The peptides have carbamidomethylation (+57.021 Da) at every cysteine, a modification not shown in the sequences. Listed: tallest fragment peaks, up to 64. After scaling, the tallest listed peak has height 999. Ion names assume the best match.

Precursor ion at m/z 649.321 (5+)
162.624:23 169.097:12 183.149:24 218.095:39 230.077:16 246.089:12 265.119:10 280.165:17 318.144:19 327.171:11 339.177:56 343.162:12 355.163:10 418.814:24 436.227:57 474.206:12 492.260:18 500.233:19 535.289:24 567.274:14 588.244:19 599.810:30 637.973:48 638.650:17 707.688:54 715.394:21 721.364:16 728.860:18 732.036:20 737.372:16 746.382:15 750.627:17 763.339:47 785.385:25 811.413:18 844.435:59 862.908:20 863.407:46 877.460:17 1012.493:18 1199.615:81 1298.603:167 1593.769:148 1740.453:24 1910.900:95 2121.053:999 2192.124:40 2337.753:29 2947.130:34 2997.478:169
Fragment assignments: y3 +NFR (436.227), y6 +DPD (763.339), y8^2 +HV (500.233), y12^2 (728.860), y13 +H (1593.769), y14^2 +M (862.908), y16 +SV (1910.900), y17^2 +L (1012.493), y18 +P (2121.053), y18^3 (707.688), y26 (2997.478), b2 +NM (246.089), b5 +DNI (588.244), a2 (218.095), AP internal (169.097), DN internal (230.077), TY internal (265.119), SVM internal (318.144), DNI internal (343.162)
Peptide: NMDNIKATYAPLSVMHSEKLHVDPDNFR (prob. 0.90)
Mods: none; Molecular formula: C141H220N40O44S2; Matched intensity: 65%; Backbone bonds with an ion: 11 of 27; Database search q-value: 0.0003; Order not shown by the fragments: N1-M2, D3-I5, K6-A10, S13-V14, S17-L20, H21-V22, D23-D25, N26-R28

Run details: The sample derives from Carassius carassius. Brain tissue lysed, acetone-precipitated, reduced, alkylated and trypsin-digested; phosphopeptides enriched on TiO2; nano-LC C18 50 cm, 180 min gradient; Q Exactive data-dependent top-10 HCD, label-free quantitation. Sample details: material: brain; extract: phosphopeptides (TiO2 enrichment). Digest: trypsin. Instrument for these spectra: Q Exactive.